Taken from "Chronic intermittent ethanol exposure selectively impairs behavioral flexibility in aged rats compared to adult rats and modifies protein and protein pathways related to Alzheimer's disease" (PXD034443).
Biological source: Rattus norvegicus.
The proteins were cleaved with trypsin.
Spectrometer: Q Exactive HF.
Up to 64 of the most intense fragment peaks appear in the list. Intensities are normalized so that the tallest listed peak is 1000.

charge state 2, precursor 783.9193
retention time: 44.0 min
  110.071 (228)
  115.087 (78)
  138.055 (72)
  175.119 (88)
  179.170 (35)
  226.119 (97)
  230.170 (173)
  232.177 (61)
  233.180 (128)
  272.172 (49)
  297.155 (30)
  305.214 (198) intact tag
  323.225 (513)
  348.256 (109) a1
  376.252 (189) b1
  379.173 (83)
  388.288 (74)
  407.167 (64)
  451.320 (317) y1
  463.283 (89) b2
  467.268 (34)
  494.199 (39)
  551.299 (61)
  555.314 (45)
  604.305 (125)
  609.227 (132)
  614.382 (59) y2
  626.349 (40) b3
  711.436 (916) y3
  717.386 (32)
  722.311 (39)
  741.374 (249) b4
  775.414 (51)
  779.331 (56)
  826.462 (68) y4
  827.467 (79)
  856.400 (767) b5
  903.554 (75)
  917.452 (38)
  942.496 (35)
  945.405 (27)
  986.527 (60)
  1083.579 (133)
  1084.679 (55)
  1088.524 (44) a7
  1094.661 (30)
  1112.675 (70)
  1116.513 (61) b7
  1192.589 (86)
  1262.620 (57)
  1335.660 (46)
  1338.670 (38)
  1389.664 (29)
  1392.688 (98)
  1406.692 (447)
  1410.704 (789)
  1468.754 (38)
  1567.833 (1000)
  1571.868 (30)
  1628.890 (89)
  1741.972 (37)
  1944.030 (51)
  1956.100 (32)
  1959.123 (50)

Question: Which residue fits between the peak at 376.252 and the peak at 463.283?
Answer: The separation is 87.031, consistent with serine (S) at residue mass 87.032.

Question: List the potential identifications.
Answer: (tmtpro)-ASYDDPYK(tmtpro) [99%]

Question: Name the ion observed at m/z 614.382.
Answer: Ion y2 is the peak at m/z 614.382: the last 2 residues (YK), charge 1+.

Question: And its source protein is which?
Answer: RNA-binding protein 14 (Rbm14, M0R9Q1), residues 586 to 593.